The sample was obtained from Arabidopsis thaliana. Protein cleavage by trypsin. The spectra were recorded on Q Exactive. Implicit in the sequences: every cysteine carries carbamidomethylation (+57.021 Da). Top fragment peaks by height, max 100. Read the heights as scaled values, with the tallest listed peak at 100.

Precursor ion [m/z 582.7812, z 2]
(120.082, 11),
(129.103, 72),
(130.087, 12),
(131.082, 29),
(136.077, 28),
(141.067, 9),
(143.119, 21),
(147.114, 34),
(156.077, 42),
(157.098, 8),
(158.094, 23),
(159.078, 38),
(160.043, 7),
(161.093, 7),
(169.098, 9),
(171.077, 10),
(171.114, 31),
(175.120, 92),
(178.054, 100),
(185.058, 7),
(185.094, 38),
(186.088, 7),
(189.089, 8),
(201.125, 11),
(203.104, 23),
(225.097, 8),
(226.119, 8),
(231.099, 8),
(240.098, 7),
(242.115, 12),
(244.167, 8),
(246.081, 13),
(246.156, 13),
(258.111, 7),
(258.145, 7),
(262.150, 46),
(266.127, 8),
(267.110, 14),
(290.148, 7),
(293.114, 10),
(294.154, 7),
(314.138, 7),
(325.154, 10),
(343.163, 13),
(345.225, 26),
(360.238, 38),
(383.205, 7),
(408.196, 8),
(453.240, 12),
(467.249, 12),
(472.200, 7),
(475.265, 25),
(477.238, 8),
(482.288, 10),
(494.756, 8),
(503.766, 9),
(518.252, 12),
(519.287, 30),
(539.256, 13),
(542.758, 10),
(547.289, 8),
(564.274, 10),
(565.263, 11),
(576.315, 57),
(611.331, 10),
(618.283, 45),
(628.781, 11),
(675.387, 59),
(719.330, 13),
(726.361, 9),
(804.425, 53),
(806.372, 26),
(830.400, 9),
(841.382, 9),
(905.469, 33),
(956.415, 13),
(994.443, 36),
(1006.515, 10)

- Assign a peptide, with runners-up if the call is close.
  * VASTSTGPSDSR, probability 99%

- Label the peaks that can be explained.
  a2 (143.119), y1-NH3 (158.094), b2 (171.114), y1 (175.120), internal GPS (242.115), b3 (258.145), y2 (262.150), internal STGP (343.163), y6 (618.283), y7 (719.330), y8 (806.372), y10 (994.443)

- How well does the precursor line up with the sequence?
  The calculated m/z is 582.7782, so the error is +5.1 ppm.

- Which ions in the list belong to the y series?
  y1, y2, y6, y7, y8 and y10.

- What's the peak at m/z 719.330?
  The annotation at m/z 719.330 is y7, which stands for the last 7 residues (TGPSDSR), charge 1+.

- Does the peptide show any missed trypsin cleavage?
  No, none.